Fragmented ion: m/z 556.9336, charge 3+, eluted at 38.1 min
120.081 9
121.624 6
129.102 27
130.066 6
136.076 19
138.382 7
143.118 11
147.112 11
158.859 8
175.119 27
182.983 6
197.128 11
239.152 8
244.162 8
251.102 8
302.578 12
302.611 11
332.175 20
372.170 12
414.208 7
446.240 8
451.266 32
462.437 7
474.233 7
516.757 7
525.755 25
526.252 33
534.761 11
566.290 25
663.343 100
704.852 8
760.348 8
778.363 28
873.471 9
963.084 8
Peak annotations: y1 +R = 175.119; y3 +YI = 451.266; y4 +D = 566.290; y5 +P = 663.343; y5^2 = 332.175; y6 +D = 778.363; b2-18 = 239.152; b2-18^2 = 120.081; b4-17 = 474.233; immonium Y = 136.076
Match: QKAYDDGIDPDYIR
P(correct): 90%
Chemical formula: C73H109N19O26; Theoretical neutral mass: 1667.7791 Da; Mass error: -0.1 ppm; Matched intensity: 50%; Backbone bonds with an ion: 5 of 13; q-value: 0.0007; Protein match: Xylulose 5-phosphate/Fructose 6-phosphate phosphoketolase N-terminal domain-containing protein (ASPBRDRAFT_137379, A0A1L9U589); Position in protein: 788-801; Organism: Aspergillus brasiliensis; Neutral mass: 1667.779 Da; Stretches of unproven order: Q1-I8, Y12-I13

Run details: Species sampled: Aspergillus brasiliensis CBS 101740. Experimental condition: strain: CBS 101740; material: conidia; treatment: untreated control; dose: 0 J/cm2. Digest: trypsin. MS/MS acquired on Q Exactive HF.